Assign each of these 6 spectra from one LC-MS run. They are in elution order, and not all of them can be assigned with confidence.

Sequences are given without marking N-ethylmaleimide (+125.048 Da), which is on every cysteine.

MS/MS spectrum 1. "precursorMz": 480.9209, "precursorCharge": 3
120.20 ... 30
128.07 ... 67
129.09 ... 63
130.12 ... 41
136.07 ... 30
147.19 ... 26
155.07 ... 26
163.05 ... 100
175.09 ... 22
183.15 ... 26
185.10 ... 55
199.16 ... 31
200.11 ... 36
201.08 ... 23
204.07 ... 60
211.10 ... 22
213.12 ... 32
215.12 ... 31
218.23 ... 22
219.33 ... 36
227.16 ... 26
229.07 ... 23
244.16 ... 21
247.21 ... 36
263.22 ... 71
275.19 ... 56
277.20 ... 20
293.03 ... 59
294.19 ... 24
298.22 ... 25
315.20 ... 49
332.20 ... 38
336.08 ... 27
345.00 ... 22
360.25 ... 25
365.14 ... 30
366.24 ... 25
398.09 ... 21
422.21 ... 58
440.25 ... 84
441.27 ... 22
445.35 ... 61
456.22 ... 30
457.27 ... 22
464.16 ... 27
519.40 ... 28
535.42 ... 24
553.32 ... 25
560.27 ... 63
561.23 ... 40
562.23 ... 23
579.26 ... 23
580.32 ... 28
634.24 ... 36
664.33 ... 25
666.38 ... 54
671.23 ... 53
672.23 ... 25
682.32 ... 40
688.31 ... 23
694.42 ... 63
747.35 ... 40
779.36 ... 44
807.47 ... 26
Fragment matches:
204.07	y2
332.20	y3
560.27	y5
688.31	y6
345.00	y6^2
440.25	b3
553.32	b4
277.20	b4^2
682.32	b5
422.21	b3-18
664.33	b5-18
128.07	a1
147.19	b2^2 or y1
120.20	immonium F
Top candidate: (+42.01)-IHFIEAQDLQGK
Assignment confidence: 0.80
Next best: another sequence or form (confidence 0.20)

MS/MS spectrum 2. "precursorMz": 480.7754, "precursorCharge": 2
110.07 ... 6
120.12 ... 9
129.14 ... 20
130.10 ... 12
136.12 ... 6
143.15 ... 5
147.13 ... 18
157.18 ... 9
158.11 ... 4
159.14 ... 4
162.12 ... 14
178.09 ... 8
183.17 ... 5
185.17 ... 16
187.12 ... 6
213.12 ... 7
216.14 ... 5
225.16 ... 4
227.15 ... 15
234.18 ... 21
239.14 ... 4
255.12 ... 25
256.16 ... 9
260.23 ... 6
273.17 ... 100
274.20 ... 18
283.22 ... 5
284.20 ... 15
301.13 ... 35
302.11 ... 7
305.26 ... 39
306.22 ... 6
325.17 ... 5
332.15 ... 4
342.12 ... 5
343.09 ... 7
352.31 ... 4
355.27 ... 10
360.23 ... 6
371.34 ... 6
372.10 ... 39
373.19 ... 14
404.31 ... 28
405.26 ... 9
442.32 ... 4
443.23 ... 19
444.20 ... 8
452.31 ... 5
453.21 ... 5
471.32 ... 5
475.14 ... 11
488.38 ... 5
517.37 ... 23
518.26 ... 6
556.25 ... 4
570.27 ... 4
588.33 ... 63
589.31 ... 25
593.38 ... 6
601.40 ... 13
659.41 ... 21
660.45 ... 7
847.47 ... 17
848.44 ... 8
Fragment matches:
147.13	y1
260.23	y2
273.17	b2
404.31	b3
475.14	b4
588.33	b5
129.14	y1-18
355.27	y3-18
255.12	b2-18
570.27	b5-18
405.26	b3 iso1
589.31	b5 iso1
Top candidate: (+42.01)-ETMALILK
Assignment confidence: 0.90
Monoisotopic mass: 959.5362 Da | Share of listed intensity explained: 37% | Bonds covered: 6 of 7

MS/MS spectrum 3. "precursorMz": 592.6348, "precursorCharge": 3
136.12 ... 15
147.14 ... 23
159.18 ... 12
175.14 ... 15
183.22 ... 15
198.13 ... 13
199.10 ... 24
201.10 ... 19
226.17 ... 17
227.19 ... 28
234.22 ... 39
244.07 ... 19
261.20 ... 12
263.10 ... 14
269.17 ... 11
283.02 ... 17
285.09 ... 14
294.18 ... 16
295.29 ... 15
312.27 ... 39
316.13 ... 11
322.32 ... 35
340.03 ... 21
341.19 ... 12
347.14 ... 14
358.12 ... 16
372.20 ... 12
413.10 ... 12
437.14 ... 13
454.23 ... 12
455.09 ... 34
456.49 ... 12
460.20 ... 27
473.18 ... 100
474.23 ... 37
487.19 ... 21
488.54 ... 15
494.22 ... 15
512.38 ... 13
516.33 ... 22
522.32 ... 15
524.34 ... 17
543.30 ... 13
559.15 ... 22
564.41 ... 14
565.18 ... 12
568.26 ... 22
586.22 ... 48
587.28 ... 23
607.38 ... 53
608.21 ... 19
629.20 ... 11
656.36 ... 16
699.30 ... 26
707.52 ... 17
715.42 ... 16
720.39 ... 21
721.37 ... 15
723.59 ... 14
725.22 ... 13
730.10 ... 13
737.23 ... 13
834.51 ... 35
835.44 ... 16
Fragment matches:
147.14	y1
234.22	y2
460.20	y4
607.38	y5
720.39	y6
834.51	y7
358.12	b2
473.18	b3
586.22	b4
699.30	b5
715.42	b11^2
455.09	b3-18
568.26	b4-18
159.18	immonium W
474.23	b3 iso1
587.28	b4 iso1
608.21	y5 iso1
835.44	y7 iso1
Top candidate: (+42.01)-EWDLLNENIM(+15.99)LLSK
Assignment confidence: 0.85
Next best: another sequence or form (confidence 0.15)
Monoisotopic mass: 1774.8811 Da | Share of listed intensity explained: 43% | Bonds covered: 11 of 13

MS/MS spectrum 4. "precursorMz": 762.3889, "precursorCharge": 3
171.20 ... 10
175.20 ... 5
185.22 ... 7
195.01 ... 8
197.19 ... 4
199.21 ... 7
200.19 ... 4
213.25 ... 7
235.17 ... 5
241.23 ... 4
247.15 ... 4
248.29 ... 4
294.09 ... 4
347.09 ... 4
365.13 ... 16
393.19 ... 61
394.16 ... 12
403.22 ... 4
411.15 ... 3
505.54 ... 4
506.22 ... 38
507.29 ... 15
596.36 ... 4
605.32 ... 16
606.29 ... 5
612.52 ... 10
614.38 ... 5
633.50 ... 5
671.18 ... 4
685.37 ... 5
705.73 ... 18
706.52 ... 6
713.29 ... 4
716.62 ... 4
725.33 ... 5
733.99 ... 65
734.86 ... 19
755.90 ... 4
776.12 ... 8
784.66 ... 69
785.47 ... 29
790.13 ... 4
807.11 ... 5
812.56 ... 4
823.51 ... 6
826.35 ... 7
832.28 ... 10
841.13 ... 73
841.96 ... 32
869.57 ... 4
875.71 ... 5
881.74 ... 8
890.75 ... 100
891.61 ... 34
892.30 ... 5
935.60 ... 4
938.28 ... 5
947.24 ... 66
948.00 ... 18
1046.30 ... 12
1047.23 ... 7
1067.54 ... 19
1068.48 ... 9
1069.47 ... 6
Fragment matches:
175.20	y1
826.35	y7
1067.54	y10
612.52	y11^2
705.73	y12^2
733.99	y13^2
784.66	y14^2
841.13	y15^2
890.75	y16^2
947.24	y17^2
1046.30	y19^2
195.01	b2
294.09	b3
393.19	b4
506.22	b5
605.32	b6
881.74	y16-18^2
365.13	a4
394.16	b4 iso1
507.29	b5 iso1
606.29	b6 iso1
1068.48	y10 iso1
Top candidate: GDVVIVLTGWRPGSGFTNTMR, carrying a sodium ion in place of a proton (+21.982 Da) at an undetermined site
Assignment confidence: 0.90

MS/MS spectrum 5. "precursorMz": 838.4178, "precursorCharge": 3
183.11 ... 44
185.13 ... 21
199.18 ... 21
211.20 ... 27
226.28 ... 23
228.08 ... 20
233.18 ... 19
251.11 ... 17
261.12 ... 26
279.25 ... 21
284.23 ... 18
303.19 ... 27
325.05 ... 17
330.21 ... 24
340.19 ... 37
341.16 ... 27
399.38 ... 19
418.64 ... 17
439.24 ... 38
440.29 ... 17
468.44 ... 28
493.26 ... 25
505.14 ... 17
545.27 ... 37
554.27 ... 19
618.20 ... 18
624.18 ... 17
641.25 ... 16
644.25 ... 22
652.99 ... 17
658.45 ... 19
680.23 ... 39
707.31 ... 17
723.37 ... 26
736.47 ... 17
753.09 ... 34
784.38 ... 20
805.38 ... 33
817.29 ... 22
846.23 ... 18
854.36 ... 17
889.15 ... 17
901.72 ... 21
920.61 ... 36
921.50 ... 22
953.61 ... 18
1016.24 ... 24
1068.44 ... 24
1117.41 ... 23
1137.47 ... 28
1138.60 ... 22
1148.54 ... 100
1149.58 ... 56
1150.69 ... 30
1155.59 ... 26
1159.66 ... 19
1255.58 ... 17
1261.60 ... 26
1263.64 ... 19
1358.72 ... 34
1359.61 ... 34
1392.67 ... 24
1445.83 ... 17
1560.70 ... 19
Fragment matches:
303.19	y2
545.27	y4
658.45	y5
805.38	y6
920.61	y7
1148.54	y8
1261.60	y9
1358.72	y10
680.23	y10^2
1445.83	y11
723.37	y11^2
1560.70	y12
279.25	b2
493.26	b4
854.36	b7
1068.44	b9
1155.59	b10
261.12	b2-18
251.11	a2
953.61	b8 or y15-18^2
921.50	y7 iso1
1149.58	y8 iso1
1359.61	y10 iso1
Top candidate: (+42.01)-VHLTPYTVDSPICDFLELQR
Assignment confidence: 0.70
Next best: another sequence or form (confidence 0.30)

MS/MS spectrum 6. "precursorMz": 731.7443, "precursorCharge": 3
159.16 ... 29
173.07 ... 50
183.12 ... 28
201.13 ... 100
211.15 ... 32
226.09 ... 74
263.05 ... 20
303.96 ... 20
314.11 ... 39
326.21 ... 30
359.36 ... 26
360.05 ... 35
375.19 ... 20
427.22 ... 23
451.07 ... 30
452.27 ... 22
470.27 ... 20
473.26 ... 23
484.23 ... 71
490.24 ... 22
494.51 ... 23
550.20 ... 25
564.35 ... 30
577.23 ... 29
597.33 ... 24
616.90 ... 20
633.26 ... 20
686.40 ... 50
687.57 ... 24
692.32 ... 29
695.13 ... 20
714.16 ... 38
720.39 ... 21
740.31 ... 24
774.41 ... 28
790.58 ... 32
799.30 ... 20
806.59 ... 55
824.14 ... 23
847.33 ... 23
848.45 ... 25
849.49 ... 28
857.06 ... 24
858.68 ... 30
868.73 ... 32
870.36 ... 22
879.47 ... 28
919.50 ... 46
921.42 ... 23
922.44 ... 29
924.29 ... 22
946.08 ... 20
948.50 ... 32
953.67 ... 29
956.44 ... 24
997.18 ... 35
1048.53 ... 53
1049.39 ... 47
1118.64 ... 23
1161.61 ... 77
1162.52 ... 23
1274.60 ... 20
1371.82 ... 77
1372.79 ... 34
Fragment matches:
490.24	y4
577.23	y5
692.32	y6
806.59	y7
1048.53	y9
1161.61	y10
1371.82	y12
686.40	y12^2
799.30	y14^2
997.18	y18^2
201.13	b2
314.11	b3
427.22	b4
484.23	b5
597.33	b6
375.19	y3-18
473.26	y4-17
183.12	b2-18
564.35	b11-18^2
173.07	a2
919.50	y8 or b9
1274.60	y11 or b12
1162.52	y10 iso1
1372.79	y12 iso1
Top candidate: (+42.01)-SAILGLPQPLLELNDSPVFK
Assignment confidence: 0.90
Monoisotopic mass: 2192.2093 Da | Share of listed intensity explained: 47% | Bonds covered: 12 of 19 | Species: Homo sapiens

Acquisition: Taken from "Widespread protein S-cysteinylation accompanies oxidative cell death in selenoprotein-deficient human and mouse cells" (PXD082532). The study covers Homo sapiens and Mus musculus. Experimental condition: extract: in-gel tryptic digest. Digestion: trypsin. Acquisition: HCD on Orbitrap Fusion Lumos. Expect fragment mass errors of up to 0.5 m/z.